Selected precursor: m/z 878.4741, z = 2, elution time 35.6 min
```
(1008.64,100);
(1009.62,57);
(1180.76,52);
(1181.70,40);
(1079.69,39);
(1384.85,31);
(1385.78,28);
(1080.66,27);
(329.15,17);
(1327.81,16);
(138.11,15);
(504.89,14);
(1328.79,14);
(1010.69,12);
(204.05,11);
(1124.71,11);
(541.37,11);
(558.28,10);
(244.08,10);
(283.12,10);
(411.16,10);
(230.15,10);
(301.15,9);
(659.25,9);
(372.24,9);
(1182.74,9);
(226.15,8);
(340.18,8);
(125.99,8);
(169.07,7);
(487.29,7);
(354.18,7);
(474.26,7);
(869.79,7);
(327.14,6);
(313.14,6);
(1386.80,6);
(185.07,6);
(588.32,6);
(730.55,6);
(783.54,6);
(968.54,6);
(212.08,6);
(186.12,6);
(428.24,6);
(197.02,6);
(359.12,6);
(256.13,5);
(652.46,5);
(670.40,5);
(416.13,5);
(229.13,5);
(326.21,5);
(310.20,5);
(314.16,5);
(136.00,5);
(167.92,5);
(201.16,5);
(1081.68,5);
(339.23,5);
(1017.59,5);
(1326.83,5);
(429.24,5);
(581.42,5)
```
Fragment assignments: {"y(3)": 329.15, "y(4)": 428.24, "y(5)": 541.37, "y(6)": 670.40, "y(7)": 783.54, "y(9)": 1008.64, "y(9)++": 504.89, "y(10)": 1079.69, "y(11)": 1180.76, "y(12)": 1327.81, "y(13)": 1384.85, "b(3)": 244.08, "b(4)": 301.15, "b(5)": 372.24, "b(6)": 429.24, "y(6)-H2O": 652.46, "b(3)-H2O": 226.15, "b(4)-H2O": 283.12, "b(5)-H2O": 354.18, "b(6)-H2O": 411.16, "b(7)-H2O": 558.28, "b(8)-H2O": 659.25, "b(9)-H2O": 730.55, "y(9) isotope": 1009.62, "y(10) isotope": 1080.66, "y(11) isotope": 1181.70, "y(13) isotope": 1385.78}
ID: AATGAGFTAPQIELVGPR (0.50); AATGAGFTAPQLELVGPR (0.50)
The I/L forms fit the peaks equally well.
Observed mass: 1754.934 Da

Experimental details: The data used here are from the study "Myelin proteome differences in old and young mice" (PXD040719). organism=Mus musculus. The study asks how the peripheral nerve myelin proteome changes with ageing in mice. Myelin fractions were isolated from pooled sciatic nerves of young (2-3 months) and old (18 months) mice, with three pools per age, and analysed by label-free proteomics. Recorded for this sample: strain: C57BL/6J; material: sciatic nerve myelin fraction (pooled nerves); extract: myelin isolated by sucrose gradient ultracentrifugation. The digesting enzyme was trypsin. Note that the data were acquired on Orbitrap Fusion Lumos with HCD fragmentation. Fragment masses are of low resolution, good to about 0.5 m/z.